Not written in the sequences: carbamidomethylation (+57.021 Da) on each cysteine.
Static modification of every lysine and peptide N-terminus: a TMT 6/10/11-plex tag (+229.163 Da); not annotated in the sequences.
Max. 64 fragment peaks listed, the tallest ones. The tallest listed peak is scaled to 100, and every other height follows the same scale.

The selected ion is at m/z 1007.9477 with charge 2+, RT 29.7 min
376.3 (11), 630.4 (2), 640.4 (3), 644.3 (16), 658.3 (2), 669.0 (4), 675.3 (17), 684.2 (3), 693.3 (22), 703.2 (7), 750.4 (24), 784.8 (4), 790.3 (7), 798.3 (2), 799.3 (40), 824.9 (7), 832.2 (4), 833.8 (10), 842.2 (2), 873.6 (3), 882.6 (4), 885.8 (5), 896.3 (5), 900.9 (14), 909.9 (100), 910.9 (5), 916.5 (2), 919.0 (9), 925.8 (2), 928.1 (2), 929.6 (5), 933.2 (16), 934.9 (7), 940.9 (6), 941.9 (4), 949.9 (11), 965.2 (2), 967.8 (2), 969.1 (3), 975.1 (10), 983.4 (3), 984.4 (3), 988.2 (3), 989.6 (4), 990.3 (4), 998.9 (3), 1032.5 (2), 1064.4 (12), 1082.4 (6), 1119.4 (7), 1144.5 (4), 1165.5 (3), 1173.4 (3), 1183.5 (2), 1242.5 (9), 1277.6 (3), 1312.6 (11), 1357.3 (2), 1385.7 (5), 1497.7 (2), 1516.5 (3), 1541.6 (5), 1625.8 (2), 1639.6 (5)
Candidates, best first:
- GQGSVS(+79.97)ASVTEGQQNEQ	0.80
- GQGS(+79.97)VSASVTEGQQNEQ	0.15
Protein's organism: Homo sapiens; Neutral mass: 2013.881 Da
Ion assignments for the leading candidate:
376.3 11 unknown
630.4 2 a5
640.4 3 b5-H2O
644.3 16 unknown
658.3 2 b5
669.0 4 unknown
675.3 17 unknown
684.2 3 unknown
693.3 22 unknown
703.2 7 y6
750.4 24 unknown
784.8 4 unknown
790.3 7 unknown
798.3 2 b7-H3PO4
799.3 40 unknown
824.9 7 unknown
832.2 4 y7
833.8 10 unknown
842.2 2 unknown
873.6 3 unknown
882.6 4 unknown
885.8 5 unknown
896.3 5 b7
900.9 14 unknown
909.9 100 unknown
910.9 5 unknown
916.5 2 unknown
919.0 9 unknown
925.8 2 unknown
928.1 2 unknown
929.6 5 unknown
933.2 16 y8
934.9 7 unknown
940.9 6 unknown
941.9 4 unknown
949.9 11 unknown
965.2 2 b8-H2O
967.8 2 unknown
969.1 3 unknown
975.1 10 unknown
983.4 3 b8
984.4 3 b9-H3PO4
988.2 3 unknown
989.6 4 unknown
990.3 4 unknown
998.9 3 precursor-H2O²⁺
1032.5 2 y9
1064.4 12 b9-H2O
1082.4 6 b9
1119.4 7 y10
1144.5 4 unknown
1165.5 3 b10-H2O
1173.4 3 y11-NH3
1183.5 2 b10
1242.5 9 unknown
1277.6 3 unknown
1312.6 11 b11
1357.3 2 y12
1385.7 5 unknown
1497.7 2 b13
1516.5 3 unknown
1541.6 5 unknown
1625.8 2 b14
1639.6 5 unknown

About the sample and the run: The biological source of the sample is Homo sapiens. Nuclear/cytosolic fractionation; LysC/trypsin digestion, TMT labelling and pooling, Fe-NTA phosphopeptide enrichment, high-pH reversed-phase fractionation (6 fractions); nanoLC on Accucore150 C18, Orbitrap Fusion Lumos, SPS-MS3 TMT. Sample details: strain: HEK293T; material: cells; extract: phosphopeptide enrichment (Fe-NTA); fraction: 1. enzyme=trypsin. Spectra were acquired by CID fragmentation; the instrument was Orbitrap Fusion Lumos. Expect fragment mass errors of up to 0.5 m/z.